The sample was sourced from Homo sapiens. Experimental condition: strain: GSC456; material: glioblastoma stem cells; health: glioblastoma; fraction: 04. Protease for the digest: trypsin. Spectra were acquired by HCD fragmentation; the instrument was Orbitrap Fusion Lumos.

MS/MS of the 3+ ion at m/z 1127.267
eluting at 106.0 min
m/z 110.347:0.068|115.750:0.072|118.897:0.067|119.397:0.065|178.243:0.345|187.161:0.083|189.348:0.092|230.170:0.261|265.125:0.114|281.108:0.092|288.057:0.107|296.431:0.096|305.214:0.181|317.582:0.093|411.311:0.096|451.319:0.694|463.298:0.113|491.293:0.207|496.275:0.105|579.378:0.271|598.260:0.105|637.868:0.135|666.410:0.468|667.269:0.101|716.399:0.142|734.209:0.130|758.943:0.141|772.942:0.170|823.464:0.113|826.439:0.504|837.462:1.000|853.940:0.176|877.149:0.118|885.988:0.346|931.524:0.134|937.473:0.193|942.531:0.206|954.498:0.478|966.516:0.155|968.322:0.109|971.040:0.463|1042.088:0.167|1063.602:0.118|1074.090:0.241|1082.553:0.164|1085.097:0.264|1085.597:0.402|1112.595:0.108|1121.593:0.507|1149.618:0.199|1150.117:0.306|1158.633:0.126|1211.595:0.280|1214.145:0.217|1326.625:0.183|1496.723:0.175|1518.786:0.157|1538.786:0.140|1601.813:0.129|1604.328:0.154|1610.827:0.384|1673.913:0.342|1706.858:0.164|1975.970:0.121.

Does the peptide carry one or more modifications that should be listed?
Yes. On the peptide: a TMTpro tag on the N-terminus, carbamidomethylation on C21 and a TMTpro tag on K24.

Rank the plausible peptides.
[TMTpro]-WLSTRPEVASIEPLGLDEQQC[Carbamidomethyl]SQK[TMTpro]
Match confidence: 0.99

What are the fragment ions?
y(1) +K[TMTpro] = 451.32 | y(2) +Q = 579.38 | y(3) +S = 666.41 | y(4) +C[Carbamidomethyl] = 826.44 | y(5) +Q = 954.50 | y(6) +Q = 1082.55 | y(7) +E = 1211.60 | y(8) +D = 1326.63 | y(10) +GL = 1496.72 | y(12) +PL = 1706.86 | y(12)++ = 853.94 | b(1) +[TMTpro]-W = 491.29 | b(10)++ = 716.40 | b(11)++ +I = 772.94 | b(12) +E = 1673.91 | b(12)++ = 837.46 | b(13)++ +P = 885.99 | b(14)++ +L = 942.53 | b(15)++ +G = 971.04 | b(17)++ +LD = 1085.10 | b(18)++ +E = 1149.62 | y(5)-NH3 = 937.47 | b(5)-NH3 = 931.52 | a(1) = 463.30 | p-NH3+++ = 1121.59 | int(PLGLD) = 496.28 | intact tag = 305.21 | b(17)++ M+1 = 1085.60 | b(18)++ M+1 = 1150.12